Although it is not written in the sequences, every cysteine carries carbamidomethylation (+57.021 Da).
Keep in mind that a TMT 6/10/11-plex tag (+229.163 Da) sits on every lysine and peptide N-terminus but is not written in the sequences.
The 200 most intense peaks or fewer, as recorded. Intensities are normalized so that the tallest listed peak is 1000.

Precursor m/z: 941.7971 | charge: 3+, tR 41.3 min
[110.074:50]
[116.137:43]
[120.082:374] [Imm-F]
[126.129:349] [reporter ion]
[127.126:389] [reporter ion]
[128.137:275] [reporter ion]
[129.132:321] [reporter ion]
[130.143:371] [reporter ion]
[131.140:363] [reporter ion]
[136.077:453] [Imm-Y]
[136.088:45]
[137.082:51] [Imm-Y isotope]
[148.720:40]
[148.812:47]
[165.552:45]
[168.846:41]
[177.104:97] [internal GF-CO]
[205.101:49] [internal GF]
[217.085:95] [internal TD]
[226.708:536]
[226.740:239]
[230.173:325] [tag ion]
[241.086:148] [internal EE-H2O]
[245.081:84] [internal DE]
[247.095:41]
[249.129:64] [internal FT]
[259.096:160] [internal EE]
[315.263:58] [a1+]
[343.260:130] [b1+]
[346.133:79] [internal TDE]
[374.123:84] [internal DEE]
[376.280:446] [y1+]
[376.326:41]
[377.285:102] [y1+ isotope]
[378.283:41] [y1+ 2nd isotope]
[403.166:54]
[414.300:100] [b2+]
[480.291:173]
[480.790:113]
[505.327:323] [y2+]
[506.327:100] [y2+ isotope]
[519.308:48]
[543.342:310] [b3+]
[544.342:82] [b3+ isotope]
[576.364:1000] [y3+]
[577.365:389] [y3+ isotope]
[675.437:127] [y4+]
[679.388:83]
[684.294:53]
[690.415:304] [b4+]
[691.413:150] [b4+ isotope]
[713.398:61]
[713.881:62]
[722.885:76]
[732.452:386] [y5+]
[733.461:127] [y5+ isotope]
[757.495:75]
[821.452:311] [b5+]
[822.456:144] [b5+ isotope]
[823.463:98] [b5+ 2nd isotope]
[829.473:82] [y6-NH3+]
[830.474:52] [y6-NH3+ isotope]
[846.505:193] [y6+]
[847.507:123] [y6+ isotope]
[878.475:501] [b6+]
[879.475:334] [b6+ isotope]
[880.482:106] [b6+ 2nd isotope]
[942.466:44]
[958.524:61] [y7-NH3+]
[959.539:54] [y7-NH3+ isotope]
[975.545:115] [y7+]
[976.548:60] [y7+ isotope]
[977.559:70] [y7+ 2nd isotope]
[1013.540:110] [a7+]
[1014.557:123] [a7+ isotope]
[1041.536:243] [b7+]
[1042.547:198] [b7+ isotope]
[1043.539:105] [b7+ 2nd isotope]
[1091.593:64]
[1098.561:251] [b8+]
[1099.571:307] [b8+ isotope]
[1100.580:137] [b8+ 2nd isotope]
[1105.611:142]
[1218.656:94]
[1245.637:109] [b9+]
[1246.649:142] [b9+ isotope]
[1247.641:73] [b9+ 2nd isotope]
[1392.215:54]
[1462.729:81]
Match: LAEFMGYGFTDEEEENGVAEK
Confidence in the match: 99%
Modifications: only the fixed ones | Error: +11.8 ppm | Matched intensity: 84% | Bond coverage: 16 of 20 | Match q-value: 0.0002 | Stretches of unproven order: T10-E14

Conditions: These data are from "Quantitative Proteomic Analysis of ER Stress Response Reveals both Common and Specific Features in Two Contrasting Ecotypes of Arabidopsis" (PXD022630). The sample originates from Arabidopsis thaliana. Conditions of this sample: material: whole seedlings. Cleaved with trypsin. MS instrument: Q Exactive | fragmentation: HCD.